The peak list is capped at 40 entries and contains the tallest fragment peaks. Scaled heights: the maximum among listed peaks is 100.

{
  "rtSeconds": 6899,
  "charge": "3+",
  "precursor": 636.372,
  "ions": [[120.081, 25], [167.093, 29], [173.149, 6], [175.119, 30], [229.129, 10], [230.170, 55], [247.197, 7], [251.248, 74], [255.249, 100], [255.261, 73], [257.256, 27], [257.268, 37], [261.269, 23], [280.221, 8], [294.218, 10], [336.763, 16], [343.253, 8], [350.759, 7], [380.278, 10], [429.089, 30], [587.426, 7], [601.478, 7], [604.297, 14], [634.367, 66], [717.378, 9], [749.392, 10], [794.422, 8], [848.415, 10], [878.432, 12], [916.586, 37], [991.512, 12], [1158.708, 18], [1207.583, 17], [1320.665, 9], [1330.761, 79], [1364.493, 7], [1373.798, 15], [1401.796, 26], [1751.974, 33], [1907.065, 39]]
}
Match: (tmt)-K(tmt)ISEIEDGAFLAR
Certainty: secure, 99%
Elemental formula: C80[13C]8H145N19[15N]2O25
Calculated mass: 1906.0930 Da
Explained intensity: 45%
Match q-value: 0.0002
Residues the ladder does not order: S3-E4, F10-A12
Marked peaks:
120.08 → Imm-F
175.12 → y_1
229.13 → y_2-NH3
230.17 → intact tag
294.22 → b_1++
350.76 → b_2++
587.43 → b_1
604.30 → y_11++
634.37 → y_6
749.39 → y_7
878.43 → y_8
916.59 → b_4
991.51 → y_9
1158.71 → b_6
1207.58 → y_11
1320.67 → y_12
1330.76 → b_8
1373.80 → a_9
1401.80 → b_9

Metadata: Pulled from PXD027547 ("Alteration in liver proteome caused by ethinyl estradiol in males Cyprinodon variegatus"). Species of origin: Cyprinodon variegatus. Experimental condition: run type: fraction series; material: liver; sex: male; TMT mix: 5 ethinyl estradiol 100 ng/L pools and 5 solvent control (DMSO) pools; time: 7 days exposure. The proteins underwent trypsin digestion. The instrument used was LTQ Orbitrap Elite.